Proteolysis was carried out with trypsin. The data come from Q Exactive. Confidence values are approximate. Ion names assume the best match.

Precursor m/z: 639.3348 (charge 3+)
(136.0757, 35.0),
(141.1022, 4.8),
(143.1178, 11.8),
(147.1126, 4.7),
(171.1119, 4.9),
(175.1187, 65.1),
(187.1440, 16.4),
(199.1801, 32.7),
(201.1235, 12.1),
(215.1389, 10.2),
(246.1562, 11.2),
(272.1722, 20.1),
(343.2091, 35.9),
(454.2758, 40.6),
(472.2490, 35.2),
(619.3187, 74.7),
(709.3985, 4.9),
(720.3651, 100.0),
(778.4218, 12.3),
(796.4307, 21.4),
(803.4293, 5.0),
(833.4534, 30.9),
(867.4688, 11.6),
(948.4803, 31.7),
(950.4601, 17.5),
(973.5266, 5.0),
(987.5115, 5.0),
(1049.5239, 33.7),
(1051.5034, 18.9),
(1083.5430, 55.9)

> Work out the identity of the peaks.
175.1187 -> y1, 272.1722 -> y2, 343.2091 -> y3, 472.2490 -> y4, 619.3187 -> y5, 720.3651 -> y6, 833.4534 -> y7, 948.4803 -> y8, 1049.5239 -> y9, 454.2758 -> b4, 709.3985 -> b7, 796.4307 -> b8, 867.4688 -> b9, 1083.5430 -> b11, 778.4218 -> b8-H2O, 187.1440 -> internal-LT-CO, 215.1389 -> internal-LT

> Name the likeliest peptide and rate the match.
#1 RVPTPTGSATDLTFEAPR, high, 99%

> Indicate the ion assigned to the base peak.
The peak at m/z 720.3651 is assigned to y6, which represents the last 6 residues (TFEAPR), charge 1+.

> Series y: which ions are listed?
y1, y2, y3, y4, y5, y6, y7, y8 and y9.